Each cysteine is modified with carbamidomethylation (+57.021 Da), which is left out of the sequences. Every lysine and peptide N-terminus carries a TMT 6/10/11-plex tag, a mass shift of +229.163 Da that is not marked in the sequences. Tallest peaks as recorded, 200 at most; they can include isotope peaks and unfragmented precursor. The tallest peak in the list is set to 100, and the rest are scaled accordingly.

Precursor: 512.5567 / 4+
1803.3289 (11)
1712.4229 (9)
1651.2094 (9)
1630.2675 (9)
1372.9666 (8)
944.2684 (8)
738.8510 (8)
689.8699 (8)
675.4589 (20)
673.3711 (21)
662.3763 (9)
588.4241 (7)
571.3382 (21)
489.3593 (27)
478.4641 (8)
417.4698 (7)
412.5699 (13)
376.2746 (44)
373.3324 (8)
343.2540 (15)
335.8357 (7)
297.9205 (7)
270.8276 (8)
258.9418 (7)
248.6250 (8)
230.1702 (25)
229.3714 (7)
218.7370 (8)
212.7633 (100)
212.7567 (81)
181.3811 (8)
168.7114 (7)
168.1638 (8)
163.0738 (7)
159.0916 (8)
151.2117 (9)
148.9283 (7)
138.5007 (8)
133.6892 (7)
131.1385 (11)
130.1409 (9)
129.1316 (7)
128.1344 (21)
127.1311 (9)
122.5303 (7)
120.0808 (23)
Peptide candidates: {"IDQSILTGESVSVIK": "90%"}
Calculated monoisotopic mass: 2046.1978 Da
Measured neutral mass: 2046.198 Da
Ions assigned: [(127.13, "tag reporter"), (128.13, "tag reporter"), (129.13, "tag reporter"), (130.14, "tag reporter"), (131.14, "tag reporter"), (230.17, "cleaved tag"), (343.25, "b1+"), (376.27, "y1+"), (489.36, "y2+"), (588.42, "y3+"), (673.37, "b4+"), (675.46, "y4+")]

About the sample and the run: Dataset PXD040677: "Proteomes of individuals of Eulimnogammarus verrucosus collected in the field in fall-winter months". Recorded for this sample: organism: Eulimnogammarus verrucosus; material: whole body; setting: lake littoral, field collected. The protease here was trypsin. Acquisition instrument: Q Exactive HF. The software merged each recognised isotope cluster into one peak at charge 1.